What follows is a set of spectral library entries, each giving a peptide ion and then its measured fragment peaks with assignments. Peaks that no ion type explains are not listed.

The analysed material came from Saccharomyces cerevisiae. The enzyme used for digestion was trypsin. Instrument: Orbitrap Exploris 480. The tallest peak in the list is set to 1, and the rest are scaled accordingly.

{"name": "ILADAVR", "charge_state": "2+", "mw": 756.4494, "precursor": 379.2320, "mz": [157.134,158.092,171.113,175.119,185.128,187.072,199.180,227.176,257.162,258.109,300.155,328.198,345.224,357.177,371.191,443.223,460.252,513.278,514.261,531.288,644.371], "int": [0.031,0.023,0.013,0.135,0.013,0.017,0.431,0.116,0.037,0.053,0.017,0.032,0.317,0.021,0.016,0.015,0.136,0.012,0.020,1.000,0.624], "ann": ["int LA-CO","y1-NH3","int AV","y1","int LA","int AD","a2","b2","y2-NH3","int ADA","int LAD","y3-NH3","y3","int ADAV","int LADA","y4-NH3","y4","y5-H2O","y5-NH3","y5","y6"]}
Confidence: 99%

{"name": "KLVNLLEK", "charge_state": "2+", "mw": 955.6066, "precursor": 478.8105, "mz": [101.107,102.055,129.102,130.087,147.113,200.140,214.119,215.140,224.177,225.160,228.135,242.187,243.135,258.145,276.156,323.247,327.204,341.220,389.242,438.269,440.284,470.299,502.324,551.359,568.379,616.365,664.443,715.435,810.507,828.518], "int": [0.081,0.134,1.000,0.183,0.335,0.036,0.071,0.041,0.038,0.065,0.054,0.045,0.030,0.147,0.137,0.029,0.254,0.068,0.124,0.053,0.114,0.163,0.033,0.065,0.083,0.163,0.033,0.625,0.067,0.464], "ann": ["a1","imm E","y1-H2O","y1-NH3","y1","int NL-CO","int VN","int LE-CO","b2-H2O","b2-NH3","int NL","b2","int LE","y2-H2O","y2","b3-H2O","int LVN","int NLL","y3","b4-NH3","int LVNL","precursor-NH3++","y4","b5-NH3","b5","y5","b6-NH3","y6","b7","y7"]}
Confidence: 99%

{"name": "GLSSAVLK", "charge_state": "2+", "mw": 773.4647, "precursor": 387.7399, "mz": [129.102,130.086,143.118,147.113,171.113,228.098,246.109,258.146,260.196,317.181,345.177,359.267,371.227,430.300,517.334,604.367], "int": [0.136,0.059,1.000,0.136,0.131,0.098,0.113,0.051,0.208,0.086,0.147,0.054,0.073,0.061,0.064,0.532], "ann": ["y1-H2O","y1-NH3","a2","y1","b2","int SSA-H2O","int SSA","b3","y2","a4","b4","y3","int SAVL","y4","y5","y6"]}
Confidence: 99%

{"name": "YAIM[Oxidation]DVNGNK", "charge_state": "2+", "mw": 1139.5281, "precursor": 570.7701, "mz": [129.103,130.085,136.076,147.113,157.134,185.129,207.113,235.108,261.127,263.072,318.178,362.140,397.181,421.722,432.222,453.724,475.226,531.289,646.313,729.353,776.334,793.351,842.436,913.475,977.472], "int": [0.233,0.053,1.000,0.107,0.151,0.062,0.640,0.482,0.105,0.062,0.133,0.050,0.072,0.187,0.203,0.117,0.056,0.141,0.429,0.417,0.057,0.686,0.265,0.175,0.186], "ann": ["y1-H2O","y1-NH3","imm Y","y1","int AI-CO","int AI","a2","b2","int IM[Oxidation]","int M[Oxidation]D","y3","int M[Oxidation]DV","y7++","y8-CH4SO++","y4","y8++","int IM[Oxidation]DV","y5","y6","y7-CH4SO","y7-NH3","y7","y8-CH4SO","y9-CH4SO","y9"]}
Confidence: 99%

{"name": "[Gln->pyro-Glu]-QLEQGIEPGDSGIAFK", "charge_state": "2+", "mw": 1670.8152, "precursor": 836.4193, "mz": [147.115,197.130,225.123,294.180,354.167,365.219,482.224,527.244,539.247,622.356,891.457,1002.485,1020.491], "int": [0.145,0.094,0.175,0.097,0.117,0.147,0.198,0.083,0.689,0.173,1.000,0.204,0.473], "ann": ["y1","a2","b2","y2","b3","y3","b4","int PGDSGI","b5","y6","y9","y10-H2O","y10"]}
Confidence: 90%

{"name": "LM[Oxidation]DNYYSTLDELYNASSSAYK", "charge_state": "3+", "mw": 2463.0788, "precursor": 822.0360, "mz": [130.087,136.076,147.080,147.114,229.120,245.077,261.126,278.113,310.176,358.161,417.200,468.245,490.195,555.276,625.263,636.237,642.309,653.259,713.349,799.300,810.364,816.329,827.389,973.438,986.382,990.455,1103.536,1232.549,1347.610], "int": [0.088,1.000,0.096,0.187,0.106,0.240,0.080,0.109,0.187,0.143,0.093,0.160,0.108,0.238,0.100,0.111,0.428,0.399,0.390,0.119,0.102,0.174,0.764,0.104,0.107,0.855,0.195,0.165,0.207], "ann": ["y1-NH3","imm Y","y2-NH3++","y1","int LD","int DE","b2","int NY","y2","int LDE","int STLD","y4","b4","y5","a5","b5-NH3","y6","b5","y7","b6-NH3","y8-NH3","b6","y8","y9-NH3","b8-H2O","y9","y10","precursor++","y12"]}
Confidence: 99%